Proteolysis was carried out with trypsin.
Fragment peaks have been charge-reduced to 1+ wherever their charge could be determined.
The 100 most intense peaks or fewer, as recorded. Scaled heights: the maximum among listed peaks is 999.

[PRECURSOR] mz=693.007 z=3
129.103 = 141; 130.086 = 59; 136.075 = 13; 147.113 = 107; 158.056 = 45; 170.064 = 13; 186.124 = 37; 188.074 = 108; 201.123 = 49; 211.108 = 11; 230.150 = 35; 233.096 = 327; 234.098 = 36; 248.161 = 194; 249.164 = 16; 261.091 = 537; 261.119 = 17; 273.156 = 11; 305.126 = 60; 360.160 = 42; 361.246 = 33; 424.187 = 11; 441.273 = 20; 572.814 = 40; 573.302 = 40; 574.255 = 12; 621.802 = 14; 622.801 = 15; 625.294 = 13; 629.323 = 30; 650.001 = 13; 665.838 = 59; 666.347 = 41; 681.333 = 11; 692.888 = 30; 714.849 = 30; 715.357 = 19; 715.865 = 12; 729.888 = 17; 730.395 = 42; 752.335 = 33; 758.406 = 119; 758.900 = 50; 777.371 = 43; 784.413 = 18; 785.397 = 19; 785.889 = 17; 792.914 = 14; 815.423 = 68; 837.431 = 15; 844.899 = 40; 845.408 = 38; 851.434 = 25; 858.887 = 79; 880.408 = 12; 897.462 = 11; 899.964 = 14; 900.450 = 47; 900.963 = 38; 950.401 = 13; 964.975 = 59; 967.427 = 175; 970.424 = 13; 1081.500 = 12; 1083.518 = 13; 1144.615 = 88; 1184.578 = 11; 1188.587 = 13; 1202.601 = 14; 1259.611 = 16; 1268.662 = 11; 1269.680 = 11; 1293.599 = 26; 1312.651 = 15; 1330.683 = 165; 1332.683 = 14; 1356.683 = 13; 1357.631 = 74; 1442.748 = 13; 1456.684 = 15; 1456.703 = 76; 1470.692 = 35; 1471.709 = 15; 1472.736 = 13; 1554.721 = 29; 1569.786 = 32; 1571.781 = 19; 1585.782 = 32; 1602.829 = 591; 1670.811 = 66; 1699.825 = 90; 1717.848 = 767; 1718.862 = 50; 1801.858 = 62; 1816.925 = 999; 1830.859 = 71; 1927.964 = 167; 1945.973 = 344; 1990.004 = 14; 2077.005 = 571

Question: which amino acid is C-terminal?
That is lysine (K).

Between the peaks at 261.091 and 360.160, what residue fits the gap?
Taking the difference yields 99.069, in agreement with valine (V), residue mass 99.068.

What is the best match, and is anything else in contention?
* MEVDSGKGEGFRPYYITK (0.99)

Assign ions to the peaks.
y(16) (1816.925), y(15) (1717.848), y(14) (1602.829), p (2077.005), b(2) (261.091), y(17) (1945.973), a(2) (233.096), y(2) (248.161), y(17)-H2O (1927.964), y(11) (1330.683), y(1)-H2O (129.103), y(13)++ (758.406), y(1) (147.113), y(15)-H2O (1699.825), y(9) (1144.615), b(15)++ (858.887), y(11)++ (665.838), y(1)-NH3 (130.086), y(17)-NH3++ (964.975), y(15) M+1 (1718.862), y(16)-NH3++ (900.450), b(14)++ (777.371), b(3) (360.160), y(9)++ (572.814), int(GK) (186.124), a(2) M+1 (234.098), y(2)-H2O (230.150), y(3) (361.246), y(14)-NH3 (1585.782), b(12) (1293.599), y(6) (784.413), y(12)++ (729.888), y(2) M+1 (249.164), y(11)-H2O (1312.651), y(16)-H2O++ (899.964), y(14)-H2O++ (792.914), immonium Y (136.075), int(SGK) (273.156), int(PYY) (424.187)

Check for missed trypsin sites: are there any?
Uncut after K7; total 1.

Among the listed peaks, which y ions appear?
y1, y2, y3, y6, y9, y11, y12, y13, y14, y15, y16 and y17.

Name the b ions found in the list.
b2, b3, b12, b14 and b15.